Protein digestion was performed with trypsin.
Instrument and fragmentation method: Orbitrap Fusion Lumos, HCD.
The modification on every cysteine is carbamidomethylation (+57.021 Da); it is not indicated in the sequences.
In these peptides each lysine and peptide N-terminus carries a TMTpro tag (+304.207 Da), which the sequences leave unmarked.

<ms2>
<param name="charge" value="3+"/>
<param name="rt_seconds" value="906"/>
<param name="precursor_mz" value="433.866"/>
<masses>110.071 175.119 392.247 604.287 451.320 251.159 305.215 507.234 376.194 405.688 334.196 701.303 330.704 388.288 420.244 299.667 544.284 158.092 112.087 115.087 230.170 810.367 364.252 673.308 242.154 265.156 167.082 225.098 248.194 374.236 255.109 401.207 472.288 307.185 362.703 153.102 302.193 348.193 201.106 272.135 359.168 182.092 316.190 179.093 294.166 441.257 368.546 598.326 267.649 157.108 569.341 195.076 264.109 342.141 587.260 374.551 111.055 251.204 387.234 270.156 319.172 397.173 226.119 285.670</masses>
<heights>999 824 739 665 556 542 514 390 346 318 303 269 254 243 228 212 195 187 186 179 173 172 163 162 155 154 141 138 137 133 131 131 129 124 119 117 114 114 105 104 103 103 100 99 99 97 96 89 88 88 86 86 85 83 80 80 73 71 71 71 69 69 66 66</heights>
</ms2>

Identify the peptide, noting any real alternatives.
{"SHS[Phospho]PMSNR": "secure"}

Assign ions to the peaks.
H immonium at 110.071, R-NH3 immonium at 112.087, y1-H2O+ at 157.108, y1-NH3+ at 158.092, y1+ at 175.119, b2++ at 265.156, y2-NH3+ at 272.135, b3-H3PO4++ at 299.667, tag ion at 305.215, b4-H3PO4++ at 348.193, y3-NH3+ at 359.168, a1+ at 364.252, y3+ at 376.194, b1+ at 392.247, precursor-H3PO4+++ at 401.207, y7-H3PO4++ at 405.688, y4+ at 507.234, y5-NH3+ at 587.260, b3-H3PO4+ at 598.326, y5+ at 604.287, y6-H3PO4+ at 673.308, y7-H3PO4+ at 810.367

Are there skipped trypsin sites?
Zero missed sites.